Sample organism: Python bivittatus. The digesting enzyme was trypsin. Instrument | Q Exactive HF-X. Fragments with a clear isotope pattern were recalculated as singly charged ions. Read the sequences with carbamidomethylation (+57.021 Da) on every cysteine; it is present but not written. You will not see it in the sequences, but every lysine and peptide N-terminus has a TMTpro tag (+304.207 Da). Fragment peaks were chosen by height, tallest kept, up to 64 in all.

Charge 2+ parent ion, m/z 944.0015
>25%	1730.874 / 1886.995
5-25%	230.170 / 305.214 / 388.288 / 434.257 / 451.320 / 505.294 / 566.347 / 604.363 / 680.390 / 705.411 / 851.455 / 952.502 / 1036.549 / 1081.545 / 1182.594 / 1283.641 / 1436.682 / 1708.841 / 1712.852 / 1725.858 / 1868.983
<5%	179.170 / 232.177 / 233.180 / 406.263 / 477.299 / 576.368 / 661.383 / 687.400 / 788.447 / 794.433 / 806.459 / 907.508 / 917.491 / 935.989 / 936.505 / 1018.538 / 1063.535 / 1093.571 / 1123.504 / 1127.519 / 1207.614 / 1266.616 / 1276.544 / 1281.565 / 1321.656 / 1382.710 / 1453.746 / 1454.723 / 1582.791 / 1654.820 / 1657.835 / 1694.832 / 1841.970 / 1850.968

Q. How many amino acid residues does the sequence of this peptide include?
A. Residues: 12.

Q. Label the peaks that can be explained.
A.
  1887.00 precursor
  451.32 y1
  604.36 b3
  434.26 b1
  505.29 b2
  1283.64 y9
  952.50 y6
  1436.68 b11
  851.46 y5
  705.41 b4
  305.21 cleaved tag
  1182.59 y8
  566.35 y2
  680.39 y3
  1081.55 y7
  1036.55 b7
  1453.75 y11
  806.46 b5
  1382.71 y10
  576.37 a3
  794.43 y4
  1207.61 b9
  917.49 b6-H2O
  1321.66 b10
  788.45 b5-H2O
  406.26 a1
  1093.57 b8
  477.30 a2
  1266.62 y9-NH3
  687.40 b4-H2O
  1063.54 y7-H2O
  1018.54 b7-H2O

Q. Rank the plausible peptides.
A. EAVTTETGNNDK 99%

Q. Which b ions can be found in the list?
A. b1, b2, b3, b4, b5, b7, b8, b9, b10 and b11.

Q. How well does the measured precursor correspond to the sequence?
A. With a calculated m/z of 944.0012, the error comes to +0.3 ppm.

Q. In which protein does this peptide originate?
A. Anamorsin (CIAPIN1, A0A9F2Q4E0), residues 97 to 108.